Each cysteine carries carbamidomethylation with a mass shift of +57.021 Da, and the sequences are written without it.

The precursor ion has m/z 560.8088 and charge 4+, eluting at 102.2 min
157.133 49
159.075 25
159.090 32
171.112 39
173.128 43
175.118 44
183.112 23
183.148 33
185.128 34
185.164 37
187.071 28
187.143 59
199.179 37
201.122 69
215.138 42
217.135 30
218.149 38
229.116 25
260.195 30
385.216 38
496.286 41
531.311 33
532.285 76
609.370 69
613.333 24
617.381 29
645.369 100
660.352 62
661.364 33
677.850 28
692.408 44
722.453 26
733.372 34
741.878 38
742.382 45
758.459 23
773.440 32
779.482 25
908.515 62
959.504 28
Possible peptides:
#1 RLDFLIQELHREANTLGSK, highly likely, 90%
Explained intensity: 25% | Cleavages seen: 6 of 18 | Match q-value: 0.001 | Neutral mass: 2239.206 Da
Fragment ions: 613.333 (y11++), 677.850 (y12++), 741.878 (y13++), 385.216 (b3), 532.285 (b4), 645.369 (b5), 758.459 (b6), 733.372 (y13-NH3++), 742.382 (y13++ iso1)

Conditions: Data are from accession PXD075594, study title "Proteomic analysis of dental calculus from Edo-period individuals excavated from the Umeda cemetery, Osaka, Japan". Conditions of this sample: organism: Homo sapiens; material: dental calculus (archaeological). The protease here was trypsin. Instrument: Q Exactive Plus (fragmentation by HCD).